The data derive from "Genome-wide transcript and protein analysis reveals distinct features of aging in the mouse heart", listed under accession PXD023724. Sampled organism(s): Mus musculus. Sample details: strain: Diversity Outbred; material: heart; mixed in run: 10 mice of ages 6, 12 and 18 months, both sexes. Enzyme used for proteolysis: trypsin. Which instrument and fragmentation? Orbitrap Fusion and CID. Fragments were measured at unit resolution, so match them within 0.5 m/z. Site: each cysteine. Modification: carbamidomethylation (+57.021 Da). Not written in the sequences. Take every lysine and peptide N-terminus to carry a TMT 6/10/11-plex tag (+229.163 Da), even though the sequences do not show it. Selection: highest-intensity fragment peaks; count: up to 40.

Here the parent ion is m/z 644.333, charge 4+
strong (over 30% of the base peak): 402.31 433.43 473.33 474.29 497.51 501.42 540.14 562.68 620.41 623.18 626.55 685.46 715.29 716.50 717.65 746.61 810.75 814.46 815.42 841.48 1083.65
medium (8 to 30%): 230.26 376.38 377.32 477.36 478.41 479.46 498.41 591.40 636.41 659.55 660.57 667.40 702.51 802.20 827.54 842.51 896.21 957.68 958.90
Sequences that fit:
1. GDVPSVGLEGPNIDLQGPEGK plus a calcium ion in place of two protons (+37.947 Da), site not determined (confidence 90%)
Identified fragments: 376.38 y1+, 433.43 y2+, 659.55 y4+, 716.50 y5+, 957.68 y7+, 479.46 y7++, 746.61 y12++, 810.75 y13++, 896.21 y15++, 402.31 b2+, 501.42 b3+, 685.46 b5+, 841.48 b7+, 1083.65 b9+, 958.90 b17++, 827.54 y6-NH3+, 802.20 y13-H2O++, 473.33 a3+, 667.40 b12-H2O++ or b5-H2O+, 842.51 b7+ isotope